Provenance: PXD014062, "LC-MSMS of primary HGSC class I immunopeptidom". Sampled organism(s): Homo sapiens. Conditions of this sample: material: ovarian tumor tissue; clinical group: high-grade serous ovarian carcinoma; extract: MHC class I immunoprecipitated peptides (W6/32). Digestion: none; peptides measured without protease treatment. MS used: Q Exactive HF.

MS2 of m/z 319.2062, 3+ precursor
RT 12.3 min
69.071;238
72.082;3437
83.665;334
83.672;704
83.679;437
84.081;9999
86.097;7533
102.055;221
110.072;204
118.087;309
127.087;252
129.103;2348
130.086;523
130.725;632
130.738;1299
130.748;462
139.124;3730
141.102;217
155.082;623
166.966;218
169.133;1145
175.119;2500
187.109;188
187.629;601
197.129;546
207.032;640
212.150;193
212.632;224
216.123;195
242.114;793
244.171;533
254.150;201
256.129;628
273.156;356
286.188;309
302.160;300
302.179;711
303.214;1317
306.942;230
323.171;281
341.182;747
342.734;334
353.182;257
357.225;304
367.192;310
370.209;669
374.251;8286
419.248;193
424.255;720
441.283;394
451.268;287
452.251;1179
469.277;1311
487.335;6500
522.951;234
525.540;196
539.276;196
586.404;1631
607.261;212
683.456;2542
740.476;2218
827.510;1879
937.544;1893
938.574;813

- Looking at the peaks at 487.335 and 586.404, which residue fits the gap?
  The difference is 99.069, which corresponds to valine (V), residue mass 99.068.

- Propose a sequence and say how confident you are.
  KSGPVIAKR
Conf.: 99%

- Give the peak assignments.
  84.081 is imm. K-NH3; 374.251 is y3; 86.097 is imm. L/I; 487.335 is y4; 72.082 is imm. V; 683.456 is y6; 175.119 is y1; 740.476 is y7; 827.510 is y8; 586.404 is y5; 303.214 is y2; 469.277 is b5; 452.251 is b5-NH3; 169.133 is internal PV-CO; 242.114 is internal SGP; 341.182 is internal SGPV; 370.209 is b4; 256.129 is b3-NH3; 155.082 is internal GP; 187.629 is y3 2+; 197.129 is internal PV; 244.171 is y4 2+; 441.283 is a5; 273.156 is b3; 286.188 is y2-NH3; 357.225 is y3-NH3; 451.268 is b5-H2O; 353.182 is b4-NH3; 127.087 is internal GP-CO; 254.150 is internal GPV

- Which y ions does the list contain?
  y1, y2, y3, y4, y5, y6, y7 and y8.

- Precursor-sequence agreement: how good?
  Calc. m/z 319.2064, error -0.7 ppm.

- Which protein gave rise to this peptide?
  Formin-binding protein 4 (FNBP4, Q8N3X1), residues 290 to 298.

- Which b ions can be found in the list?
  b3, b4 and b5.